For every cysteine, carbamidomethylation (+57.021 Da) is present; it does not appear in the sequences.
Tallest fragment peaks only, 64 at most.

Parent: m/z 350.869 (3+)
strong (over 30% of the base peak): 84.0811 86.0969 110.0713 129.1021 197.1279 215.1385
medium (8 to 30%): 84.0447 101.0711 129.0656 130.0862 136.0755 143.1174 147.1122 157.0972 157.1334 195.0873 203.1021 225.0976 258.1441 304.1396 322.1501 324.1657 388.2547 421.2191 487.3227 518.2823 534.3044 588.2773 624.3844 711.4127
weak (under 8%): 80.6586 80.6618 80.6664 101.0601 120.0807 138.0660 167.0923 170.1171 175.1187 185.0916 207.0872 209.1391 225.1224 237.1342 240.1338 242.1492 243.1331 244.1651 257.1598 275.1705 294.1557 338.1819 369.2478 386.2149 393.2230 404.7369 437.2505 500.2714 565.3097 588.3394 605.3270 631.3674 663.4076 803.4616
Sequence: EIPSHVLQK
Certainty: 99%
PTMs: none
Theoretical neutral mass: 1049.5869 Da
Backbone bonds with an ion: 7 of 8
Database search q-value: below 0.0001
Protein: Elongin-C (G4VL25)
Measured neutral mass: 1049.585 Da
Residues the ladder does not order: E1-I2
Fragment annotation: y1 147.1122; y2 275.1705; y3 388.2547; y4 487.3227; y4^2 244.1651; y5 624.3844; y6 711.4127; y7^2 404.7369; b2 243.1331; y1-H2O 129.1021; y1-NH3 130.0862; y2-H2O 257.1598; y2-NH3 258.1441; b2-H2O 225.1224; a2 215.1385; internal-PSH-H2O 304.1396; internal-PSH 322.1501; internal-SHV 324.1657; internal-PSHV 421.2191; internal-SHVL 437.2505; internal-PSHVL 534.3044; E-H2O immonium 84.0447; K-NH3 immonium 84.0811; L/I immonium 86.0969; Q immonium 101.0711; H immonium 110.0713

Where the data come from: The sample comes from Schistosoma mansoni. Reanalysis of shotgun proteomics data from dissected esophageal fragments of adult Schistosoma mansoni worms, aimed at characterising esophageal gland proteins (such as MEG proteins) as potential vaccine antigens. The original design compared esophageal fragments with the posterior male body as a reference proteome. Conditions of this sample: material: esophageal fragment of adult worm; time: adult, 45 days after mouse infection. The peptides result from digestion with trypsin. MS/MS acquired on Q Exactive HF.